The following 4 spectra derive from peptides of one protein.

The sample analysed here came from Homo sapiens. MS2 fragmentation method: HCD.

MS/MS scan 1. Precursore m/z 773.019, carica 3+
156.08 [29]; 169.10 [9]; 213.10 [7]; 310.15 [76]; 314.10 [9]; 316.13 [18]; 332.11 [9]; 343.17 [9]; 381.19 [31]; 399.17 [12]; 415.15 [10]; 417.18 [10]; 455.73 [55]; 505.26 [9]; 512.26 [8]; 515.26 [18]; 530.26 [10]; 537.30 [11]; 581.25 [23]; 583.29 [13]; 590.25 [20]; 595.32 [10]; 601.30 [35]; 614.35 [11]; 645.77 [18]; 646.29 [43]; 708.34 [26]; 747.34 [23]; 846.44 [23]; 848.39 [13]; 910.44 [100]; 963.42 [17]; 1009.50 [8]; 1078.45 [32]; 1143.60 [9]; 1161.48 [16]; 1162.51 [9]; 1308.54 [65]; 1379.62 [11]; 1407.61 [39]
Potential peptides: {"RADTAMTTDDTEVPAM[Oxidation]TLAPGH": 0.99}
What each peak is: 156.08 y1; 213.10 y2; 310.15 y3; 381.19 y4; 595.32 y6; 910.44 y9; 455.73 y9++; 505.26 y10++; 343.17 b3; 515.26 b5; 646.29 b6; 747.34 b7; 848.39 b8; 963.42 b9; 1078.45 b10; 590.25 b11++; 1308.54 b12; 1407.61 b13; 846.44 y9-CH4SO; 1161.48 b11-H2O; 581.25 b11-H2O++; 645.77 b12-H2O++; 169.10 internal-PA; 314.10 internal-TDD-H2O; 316.13 internal-PAM[Oxidation]; 332.11 internal-TDD; 417.18 internal-PAM[Oxidation]T; 530.26 internal-PAM[Oxidation]TL; 601.30 internal-PAM[Oxidation]TLA

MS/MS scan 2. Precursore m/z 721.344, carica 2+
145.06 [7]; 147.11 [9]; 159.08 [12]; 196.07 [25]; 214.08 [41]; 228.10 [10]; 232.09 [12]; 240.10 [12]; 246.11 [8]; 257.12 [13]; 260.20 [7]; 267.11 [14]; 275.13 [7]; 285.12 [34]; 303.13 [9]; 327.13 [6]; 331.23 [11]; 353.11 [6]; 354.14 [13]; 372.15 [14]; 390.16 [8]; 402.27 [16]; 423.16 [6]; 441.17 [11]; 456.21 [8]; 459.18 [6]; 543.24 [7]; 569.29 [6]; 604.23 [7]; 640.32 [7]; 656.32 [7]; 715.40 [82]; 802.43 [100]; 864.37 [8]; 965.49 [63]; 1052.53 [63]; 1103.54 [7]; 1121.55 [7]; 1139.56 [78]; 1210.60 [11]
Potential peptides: {"GSSASSYSPSEAALK": 0.99}
What each peak is: 147.11 y1; 260.20 y2; 331.23 y3; 402.27 y4; 715.40 y7; 802.43 y8; 965.49 y9; 1052.53 y10; 1139.56 y11; 1210.60 y12; 145.06 b2; 232.09 b3; 303.13 b4; 390.16 b5; 1121.55 y11-H2O; 214.08 b3-H2O; 285.12 b4-H2O; 372.15 b5-H2O; 459.18 b6-H2O; 275.13 a4; 159.08 internal-SA; 228.10 internal-SSA-H2O; 246.11 internal-SSA; 456.21 internal-PSEAA; 569.29 internal-PSEAAL

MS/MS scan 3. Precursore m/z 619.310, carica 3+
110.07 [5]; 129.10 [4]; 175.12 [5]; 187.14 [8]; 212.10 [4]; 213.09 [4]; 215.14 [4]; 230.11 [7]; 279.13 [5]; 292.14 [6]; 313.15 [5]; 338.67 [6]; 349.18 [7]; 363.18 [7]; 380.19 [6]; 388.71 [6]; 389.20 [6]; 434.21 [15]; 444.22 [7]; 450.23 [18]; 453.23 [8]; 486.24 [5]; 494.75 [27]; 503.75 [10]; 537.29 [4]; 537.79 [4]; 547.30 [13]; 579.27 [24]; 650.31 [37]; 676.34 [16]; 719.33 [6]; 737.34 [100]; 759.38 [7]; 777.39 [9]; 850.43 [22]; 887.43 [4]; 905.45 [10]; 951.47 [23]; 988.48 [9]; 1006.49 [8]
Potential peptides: {"PGHAALETQTLSAETSSR": 0.99}
What each peak is: 175.12 y1; 349.18 y3; 450.23 y4; 579.27 y5; 650.31 y6; 737.34 y7; 850.43 y8; 951.47 y9; 292.14 b3; 363.18 b4; 434.21 b5; 547.30 b6; 676.34 b7; 338.67 b7++; 777.39 b8; 905.45 b9; 453.23 b9++; 1006.49 b10; 503.75 b10++; 719.33 y7-H2O; 759.38 b8-H2O; 380.19 b8-H2O++; 887.43 b9-H2O; 444.22 b9-H2O++; 988.48 b10-H2O; 494.75 b10-H2O++; 187.14 internal-TL-CO; 212.10 internal-TQ-H2O; 215.14 internal-TL; 230.11 internal-TQ; 110.07 H immonium

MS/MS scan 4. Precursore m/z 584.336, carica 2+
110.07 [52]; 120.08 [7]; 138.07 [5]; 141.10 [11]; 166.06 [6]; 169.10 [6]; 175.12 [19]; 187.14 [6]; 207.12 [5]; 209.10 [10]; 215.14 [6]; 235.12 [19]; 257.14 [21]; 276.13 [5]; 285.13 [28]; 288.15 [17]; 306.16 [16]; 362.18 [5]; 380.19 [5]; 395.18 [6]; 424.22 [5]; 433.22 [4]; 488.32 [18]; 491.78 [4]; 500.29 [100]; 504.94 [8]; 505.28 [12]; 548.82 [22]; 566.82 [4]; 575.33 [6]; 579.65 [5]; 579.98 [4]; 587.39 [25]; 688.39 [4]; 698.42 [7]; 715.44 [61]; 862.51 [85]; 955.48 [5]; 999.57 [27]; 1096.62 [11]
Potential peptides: {"APHFQVSLLR": 0.99}
What each peak is: 175.12 y1; 488.32 y4; 587.39 y5; 715.44 y6; 862.51 y7; 999.57 y8; 500.29 y8++; 1096.62 y9; 548.82 y9++; 169.10 b2; 306.16 b3; 698.42 y6-NH3; 491.78 y8-NH3++; 288.15 b3-H2O; 141.10 a2; 575.33 precursor-H2O++; 207.12 internal-PH-CO; 235.12 internal-PH; 257.14 internal-HF-CO; 276.13 internal-FQ; 285.13 internal-HF; 110.07 H immonium; 120.08 F immonium

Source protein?
Mucin-20 (MUC20, Q8N307).

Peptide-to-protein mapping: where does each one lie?
RADTAMTTDDTEVPAMTLAPGH (31-52), PGHAALETQTLSAETSSR (50-67), GSSASSYSPSEAALK (568-582), APHFQVSLLR (696-705).

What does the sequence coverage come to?
62 out of 709 residues (9%).